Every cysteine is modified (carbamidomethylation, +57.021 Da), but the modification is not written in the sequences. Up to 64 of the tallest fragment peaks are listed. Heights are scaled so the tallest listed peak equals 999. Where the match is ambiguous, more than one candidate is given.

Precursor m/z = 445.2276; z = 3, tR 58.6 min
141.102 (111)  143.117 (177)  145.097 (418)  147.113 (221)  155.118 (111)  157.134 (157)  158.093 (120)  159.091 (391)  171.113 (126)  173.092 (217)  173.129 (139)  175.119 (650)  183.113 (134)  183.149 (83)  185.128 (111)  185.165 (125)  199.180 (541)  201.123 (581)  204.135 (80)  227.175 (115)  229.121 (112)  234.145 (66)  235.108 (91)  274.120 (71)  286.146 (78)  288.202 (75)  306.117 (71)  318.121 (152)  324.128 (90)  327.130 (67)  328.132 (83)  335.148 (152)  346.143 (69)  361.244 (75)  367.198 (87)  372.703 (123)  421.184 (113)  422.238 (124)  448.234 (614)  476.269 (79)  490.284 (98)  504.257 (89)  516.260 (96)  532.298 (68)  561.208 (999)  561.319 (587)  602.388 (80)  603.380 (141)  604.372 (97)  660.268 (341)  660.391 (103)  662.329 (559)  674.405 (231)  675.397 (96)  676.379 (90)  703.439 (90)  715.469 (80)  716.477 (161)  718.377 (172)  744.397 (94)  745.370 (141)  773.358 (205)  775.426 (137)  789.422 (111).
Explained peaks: 175.119 y1 +R, 335.148 y2 +C, 448.234 y3 +L, 561.319 y4 +I, 674.405 y5 +L, 286.146 b2 +RE, 561.208 b4 +CD, 660.268 b5 +V, 773.358 b6 +L, 158.093 y1-NH3, 318.121 y2-NH3, 516.260 y8-NH3++
First choice: RECDVLILCR
Conf.: confident
Modifications: only the fixed ones
Calculated monoisotopic mass: 1332.6642 Da
Matched intensity: 36%
Backbone bonds with an ion: 7 of 9
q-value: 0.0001
From protein: Exodeoxyribonuclease 7 large subunit (xseA, Q1LR02)
Location: 229-238
Organism: Cupriavidus metallidurans

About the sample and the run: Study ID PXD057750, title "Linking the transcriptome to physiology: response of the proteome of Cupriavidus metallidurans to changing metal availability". Sample from Cupriavidus metallidurans CH34. Sample conditions: medium: Tris-buffered mineral salt medium with sodium gluconate. Proteins were cut into peptides with trypsin. Instrument: Orbitrap Exploris 480; fragmentation: HCD.